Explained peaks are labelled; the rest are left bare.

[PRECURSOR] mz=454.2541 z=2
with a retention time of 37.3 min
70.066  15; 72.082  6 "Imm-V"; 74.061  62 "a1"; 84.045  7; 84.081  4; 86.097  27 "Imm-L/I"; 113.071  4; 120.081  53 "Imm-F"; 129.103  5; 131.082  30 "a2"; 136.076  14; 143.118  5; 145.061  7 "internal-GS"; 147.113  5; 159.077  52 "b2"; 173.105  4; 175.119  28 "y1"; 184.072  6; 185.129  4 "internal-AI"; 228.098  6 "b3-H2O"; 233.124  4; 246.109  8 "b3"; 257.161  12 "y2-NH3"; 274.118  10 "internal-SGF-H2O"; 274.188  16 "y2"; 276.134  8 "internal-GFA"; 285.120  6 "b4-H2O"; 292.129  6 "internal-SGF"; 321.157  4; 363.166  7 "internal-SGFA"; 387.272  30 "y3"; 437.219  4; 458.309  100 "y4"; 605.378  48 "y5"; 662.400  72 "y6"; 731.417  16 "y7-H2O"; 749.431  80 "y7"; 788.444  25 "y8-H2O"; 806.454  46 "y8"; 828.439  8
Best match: TGSGFAIVR
Certainty: 99%
Molecular formula: C40H66N12O12; Calculated monoisotopic mass: 906.4923 Da; Error: +1.5 ppm; Observed mass: 906.494 Da

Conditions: Experimental condition: organism: Treponema phagedenis; material: cell pellet. Proteins were proteolysed with trypsin. The mass spectrometer used for acquisition was Q Exactive.